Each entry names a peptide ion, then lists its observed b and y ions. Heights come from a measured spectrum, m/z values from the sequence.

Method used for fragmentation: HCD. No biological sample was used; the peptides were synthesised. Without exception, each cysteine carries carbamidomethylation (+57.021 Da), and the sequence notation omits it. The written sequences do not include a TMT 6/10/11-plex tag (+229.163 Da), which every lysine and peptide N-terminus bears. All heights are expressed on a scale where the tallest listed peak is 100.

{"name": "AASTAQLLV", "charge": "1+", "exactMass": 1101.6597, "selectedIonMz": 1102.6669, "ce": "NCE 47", "data": [[231.170, 2.0, "y2"], [301.207, 100.0, "b1"], [344.254, 32.0, "y3"], [372.244, 71.0, "b2"], [459.276, 67.0, "b3"], [560.324, 46.0, "b4"], [631.361, 17.0, "b5"], [731.430, 6.0, "y7"], [759.420, 5.0, "b6"]]}

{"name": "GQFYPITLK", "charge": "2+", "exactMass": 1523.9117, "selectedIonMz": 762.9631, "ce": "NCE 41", "data": [[287.192, 37.0, "b1"], [376.276, 56.0, "y1"], [415.250, 100.0, "b2"], [489.360, 27.0, "y2"], [562.319, 90.0, "b3"], [590.407, 44.0, "y3"], [703.492, 8.0, "y4"], [725.382, 68.0, "b4"], [800.544, 56.0, "y5"], [822.435, 9.0, "b5"], [935.519, 10.0, "b6"], [963.608, 9.0, "y6"], [1036.567, 6.0, "b7"], [1110.676, 2.0, "y7"], [1149.651, 1.0, "b8"]]}

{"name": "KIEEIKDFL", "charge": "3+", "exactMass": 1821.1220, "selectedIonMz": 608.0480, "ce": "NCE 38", "data": [[279.170, 6.2, "y2"], [294.218, 68.7, "b1++"], [350.760, 37.5, "b2++"], [415.281, 87.5, "b3++"], [479.802, 100.0, "b4++"], [536.344, 31.2, "b5++"], [587.428, 18.7, "b1"], [714.973, 6.2, "b6++"], [751.455, 31.2, "y4"], [772.487, 12.5, "b7++"], [829.555, 6.2, "b3"], [864.539, 25.0, "y5"], [958.597, 18.7, "b4"], [993.582, 18.7, "y6"], [1071.681, 6.2, "b5"], [1122.624, 18.7, "y7"], [1235.708, 12.5, "y8"]]}

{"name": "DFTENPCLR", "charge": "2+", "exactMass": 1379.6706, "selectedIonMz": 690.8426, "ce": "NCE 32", "data": [[175.119, 49.0, "y1"], [288.203, 10.0, "y2"], [345.197, 55.0, "b1"], [448.234, 2.0, "y3"], [492.266, 18.0, "b2"], [545.286, 32.0, "y4"], [593.313, 18.0, "b3"], [659.329, 44.0, "y5"], [722.356, 61.0, "b4"], [788.372, 11.0, "y6"], [836.399, 100.0, "b5"], [889.420, 21.0, "y7"], [933.452, 3.0, "b6"], [1036.488, 60.0, "y8"], [1093.482, 18.0, "b7"], [1206.566, 14.0, "b8"]]}

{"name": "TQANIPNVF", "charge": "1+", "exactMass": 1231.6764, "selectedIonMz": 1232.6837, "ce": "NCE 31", "data": [[331.218, 5.0, "b1"], [459.276, 9.0, "b2"], [476.250, 5.0, "y4"], [530.314, 13.0, "b3"], [589.334, 1.0, "y5"], [644.357, 100.0, "b4"], [757.441, 70.0, "b5"], [854.493, 1.0, "b6"], [968.536, 10.0, "b7"], [1067.605, 6.0, "b8"]]}

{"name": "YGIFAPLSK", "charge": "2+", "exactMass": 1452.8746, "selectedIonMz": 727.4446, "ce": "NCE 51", "data": [[376.276, 14.0, "y1"], [393.234, 47.0, "b1"], [450.255, 100.0, "b2"], [463.308, 20.0, "y2"], [563.339, 43.0, "b3"], [576.392, 7.0, "y3"], [673.445, 14.0, "y4"], [710.407, 20.0, "b4"], [744.482, 3.0, "y5"], [781.445, 5.0, "b5"]]}

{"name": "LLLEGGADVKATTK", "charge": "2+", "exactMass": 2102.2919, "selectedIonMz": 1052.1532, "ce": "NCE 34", "data": [[343.254, 92.0, "b1"], [376.276, 45.0, "y1"], [456.338, 100.0, "b2"], [477.323, 25.0, "y2"], [569.422, 71.0, "b3"], [578.371, 28.0, "y3"], [610.884, 7.0, "y7++"], [646.403, 3.0, "y8++"], [649.408, 35.0, "y4"], [674.914, 10.0, "y9++"], [698.465, 77.0, "b4"], [703.424, 42.0, "y10++"], [727.953, 16.0, "b10++"], [755.486, 18.0, "b5"], [763.471, 10.0, "b11++"], [767.946, 12.0, "y11++"], [812.508, 11.0, "b6"], [813.995, 11.0, "b12++"], [824.488, 11.0, "y12++"], [864.519, 13.0, "b13++"], [881.030, 28.0, "y13++"], [883.545, 12.0, "b7"], [998.572, 60.0, "b8"], [1006.666, 25.0, "y5"], [1097.640, 15.0, "b9"], [1105.734, 49.0, "y6"], [1220.761, 9.0, "y7"], [1291.799, 3.0, "y8"], [1348.820, 7.0, "y9"], [1405.842, 31.0, "y10"], [1454.898, 9.0, "b10"], [1525.935, 4.0, "b11"], [1534.884, 19.0, "y11"], [1626.983, 3.0, "b12"], [1647.968, 13.0, "y12"], [1761.052, 5.0, "y13"]]}